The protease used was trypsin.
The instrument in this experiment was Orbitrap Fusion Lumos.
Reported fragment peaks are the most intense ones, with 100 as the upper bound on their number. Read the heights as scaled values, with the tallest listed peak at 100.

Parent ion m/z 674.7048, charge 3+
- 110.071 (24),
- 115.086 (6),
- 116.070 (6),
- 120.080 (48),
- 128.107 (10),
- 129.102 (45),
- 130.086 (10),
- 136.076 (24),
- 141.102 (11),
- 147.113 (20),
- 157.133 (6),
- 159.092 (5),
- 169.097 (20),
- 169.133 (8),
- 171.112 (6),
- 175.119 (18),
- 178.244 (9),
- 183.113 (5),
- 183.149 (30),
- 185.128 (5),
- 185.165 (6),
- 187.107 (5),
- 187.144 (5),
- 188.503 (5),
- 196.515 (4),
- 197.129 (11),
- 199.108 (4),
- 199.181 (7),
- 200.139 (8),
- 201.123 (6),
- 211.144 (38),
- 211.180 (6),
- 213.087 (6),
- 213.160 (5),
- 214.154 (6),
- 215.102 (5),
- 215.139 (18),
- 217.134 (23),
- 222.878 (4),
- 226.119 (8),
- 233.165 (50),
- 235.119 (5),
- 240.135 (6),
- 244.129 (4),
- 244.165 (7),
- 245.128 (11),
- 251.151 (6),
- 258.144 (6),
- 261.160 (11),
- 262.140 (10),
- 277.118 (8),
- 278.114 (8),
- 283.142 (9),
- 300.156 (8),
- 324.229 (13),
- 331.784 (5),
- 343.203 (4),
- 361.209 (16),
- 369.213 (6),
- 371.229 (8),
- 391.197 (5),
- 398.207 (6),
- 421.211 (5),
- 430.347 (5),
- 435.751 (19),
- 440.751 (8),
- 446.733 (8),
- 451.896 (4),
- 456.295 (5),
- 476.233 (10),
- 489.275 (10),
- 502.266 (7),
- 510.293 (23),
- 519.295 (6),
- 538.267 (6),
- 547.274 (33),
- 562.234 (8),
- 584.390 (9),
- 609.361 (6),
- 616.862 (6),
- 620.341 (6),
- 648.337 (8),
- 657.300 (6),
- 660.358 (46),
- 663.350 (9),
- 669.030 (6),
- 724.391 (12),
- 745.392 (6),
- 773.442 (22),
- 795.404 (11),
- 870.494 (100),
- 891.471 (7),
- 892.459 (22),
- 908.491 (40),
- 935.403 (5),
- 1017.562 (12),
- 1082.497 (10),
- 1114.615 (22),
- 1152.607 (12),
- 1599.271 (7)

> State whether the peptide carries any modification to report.
None to report.

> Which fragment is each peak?
y8 at 870.494, a2 at 233.165, immonium F at 120.080, y6 at 660.358, y1-H2O at 129.102, b7 at 908.491, internal-LP at 211.144, y5 at 547.274, internal-LP-CO at 183.149, immonium Y at 136.076, internal-PF-CO at 217.134, internal-PLIAD at 510.293, y10 at 1114.615, y7 at 773.442, y1 at 147.113, y8++ at 435.751, y3 at 361.209, internal-PLI at 324.229, y9 at 1017.562, b9 at 1152.607, internal-PF at 245.128, b6 at 795.404, b2 at 261.160, y2 at 262.140, y4 at 476.233, y1-NH3 at 130.086, b5-H2O at 663.350, internal-YN at 278.114, internal-IAD at 300.156, internal-IEK at 371.229, internal-KYNL at 519.295, precursor-NH3+++ at 669.030, internal-PLIADV at 609.361, internal-EK at 258.144, b6++ at 398.207, internal-EK-H2O at 240.135, internal-IA-CO at 157.133, internal-DV-CO at 187.107, internal-EKY at 421.211, internal-YNL at 391.197, internal-IA at 185.128, internal-DV at 215.102, y2-H2O at 244.129

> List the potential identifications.
FIEKYNLPFPLIADVDK
Conf.: 0.99
Alternatives: none close

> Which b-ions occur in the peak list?
b2, b6, b7 and b9.

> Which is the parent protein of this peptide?
thioredoxin-dependent peroxiredoxin (CTI16_01080, A0A0H5B2L5), residues 78 to 94.

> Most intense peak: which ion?
m/z 870.494 = y8; the last 8 residues (PLIADVDK), charge 1+.